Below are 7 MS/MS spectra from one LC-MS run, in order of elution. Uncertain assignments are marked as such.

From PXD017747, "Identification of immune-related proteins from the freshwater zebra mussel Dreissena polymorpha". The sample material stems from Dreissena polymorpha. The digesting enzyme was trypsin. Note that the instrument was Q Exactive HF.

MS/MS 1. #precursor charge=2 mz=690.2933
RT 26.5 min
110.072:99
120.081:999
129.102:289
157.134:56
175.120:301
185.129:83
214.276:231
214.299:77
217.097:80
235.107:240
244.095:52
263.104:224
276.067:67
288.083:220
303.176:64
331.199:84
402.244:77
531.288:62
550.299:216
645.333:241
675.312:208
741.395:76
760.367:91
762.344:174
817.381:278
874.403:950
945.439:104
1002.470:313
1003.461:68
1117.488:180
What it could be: no confident match

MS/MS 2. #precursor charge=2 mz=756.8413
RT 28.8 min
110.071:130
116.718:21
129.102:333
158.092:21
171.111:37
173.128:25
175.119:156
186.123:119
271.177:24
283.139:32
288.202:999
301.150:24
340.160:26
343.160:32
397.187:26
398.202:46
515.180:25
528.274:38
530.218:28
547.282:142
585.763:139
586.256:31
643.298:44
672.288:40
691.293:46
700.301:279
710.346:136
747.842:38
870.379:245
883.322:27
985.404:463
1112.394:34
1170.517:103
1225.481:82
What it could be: unassigned

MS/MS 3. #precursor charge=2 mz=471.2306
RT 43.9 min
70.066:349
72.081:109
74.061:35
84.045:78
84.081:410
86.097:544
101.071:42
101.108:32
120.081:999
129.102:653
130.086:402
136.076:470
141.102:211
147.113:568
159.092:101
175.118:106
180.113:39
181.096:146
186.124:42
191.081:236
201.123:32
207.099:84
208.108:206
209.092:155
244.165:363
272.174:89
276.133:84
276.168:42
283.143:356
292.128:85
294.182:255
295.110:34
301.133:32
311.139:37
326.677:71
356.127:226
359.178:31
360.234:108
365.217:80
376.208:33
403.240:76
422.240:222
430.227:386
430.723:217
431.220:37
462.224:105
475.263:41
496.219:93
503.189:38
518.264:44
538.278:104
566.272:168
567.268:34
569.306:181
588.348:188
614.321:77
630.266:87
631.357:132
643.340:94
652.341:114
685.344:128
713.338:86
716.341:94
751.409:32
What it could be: {"QPM[Oxidation]FGAFK": "98%"}
Theoretical neutral mass: 940.4477 Da
Precursor error: -1.1 ppm
Taxon: Dreissena polymorpha
Peaks accounted for:
70.066 imm. P
84.045 imm. Q-NH3
84.081 imm. K-NH3
101.071 a1
101.108 imm. K
120.081 imm. F
129.102 y1-H2O
130.086 y1-NH3
147.113 y1
208.108 b2-H2O
209.092 b2-NH3
276.133 int(FGA)
276.168 y2-H2O
294.182 y2
356.127 b3-NH3
365.217 y3
422.240 y4
462.224 p-H2O^2
503.189 b4-NH3
569.306 y5
630.266 b6-H2O
652.341 y6-CH4SO
716.341 y6

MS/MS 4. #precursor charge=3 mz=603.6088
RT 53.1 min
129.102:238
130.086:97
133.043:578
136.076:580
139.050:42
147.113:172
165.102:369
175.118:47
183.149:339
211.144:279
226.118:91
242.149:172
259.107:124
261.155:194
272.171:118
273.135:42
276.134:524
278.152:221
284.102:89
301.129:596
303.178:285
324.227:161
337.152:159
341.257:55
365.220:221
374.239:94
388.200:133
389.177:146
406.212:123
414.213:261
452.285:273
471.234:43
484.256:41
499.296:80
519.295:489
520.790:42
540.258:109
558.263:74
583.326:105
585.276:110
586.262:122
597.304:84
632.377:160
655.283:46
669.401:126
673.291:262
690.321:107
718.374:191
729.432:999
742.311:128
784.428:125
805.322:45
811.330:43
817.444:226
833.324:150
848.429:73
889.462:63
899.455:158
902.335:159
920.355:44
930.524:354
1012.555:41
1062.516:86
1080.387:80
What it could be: none found

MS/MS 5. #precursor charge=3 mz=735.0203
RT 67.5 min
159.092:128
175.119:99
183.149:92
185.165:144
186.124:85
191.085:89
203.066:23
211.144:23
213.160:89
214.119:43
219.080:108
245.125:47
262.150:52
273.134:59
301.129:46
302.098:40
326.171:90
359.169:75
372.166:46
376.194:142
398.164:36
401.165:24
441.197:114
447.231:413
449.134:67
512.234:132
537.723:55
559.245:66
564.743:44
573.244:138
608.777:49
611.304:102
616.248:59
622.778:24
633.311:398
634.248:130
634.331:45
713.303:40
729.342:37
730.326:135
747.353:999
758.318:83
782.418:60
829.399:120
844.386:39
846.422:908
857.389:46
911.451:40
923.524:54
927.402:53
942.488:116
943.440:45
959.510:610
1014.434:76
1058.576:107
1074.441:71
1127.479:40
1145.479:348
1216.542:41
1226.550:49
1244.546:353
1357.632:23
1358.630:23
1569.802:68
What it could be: unidentified

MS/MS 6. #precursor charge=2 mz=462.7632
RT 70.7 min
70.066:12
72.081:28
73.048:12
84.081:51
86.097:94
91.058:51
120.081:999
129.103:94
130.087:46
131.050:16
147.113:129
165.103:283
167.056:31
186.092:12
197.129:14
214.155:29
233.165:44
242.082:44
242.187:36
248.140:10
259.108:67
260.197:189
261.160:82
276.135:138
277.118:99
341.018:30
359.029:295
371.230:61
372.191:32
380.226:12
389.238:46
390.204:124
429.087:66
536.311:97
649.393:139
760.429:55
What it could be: {"FQIFELK": "90%"}
Theoretical neutral mass: 923.5117 Da
Precursor error: +0.2 ppm
Peaks accounted for:
84.081 imm. K-NH3
86.097 imm. L/I
120.081 imm. F
129.103 y1-H2O
130.087 y1-NH3
147.113 y1
233.165 int(IF-CO)
242.187 y2-H2O
248.140 a2
259.108 b2-NH3
260.197 y2
261.160 int(IF)
276.135 b2
277.118 int(FE)
371.230 y3-H2O
372.191 b3-NH3
380.226 y6-H2O^2
389.238 y3
390.204 int(IFE)
536.311 y4
649.393 y5
760.429 y6-NH3

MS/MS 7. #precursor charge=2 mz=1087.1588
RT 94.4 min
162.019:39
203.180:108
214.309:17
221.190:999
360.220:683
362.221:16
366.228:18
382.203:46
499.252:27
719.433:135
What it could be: no reliable match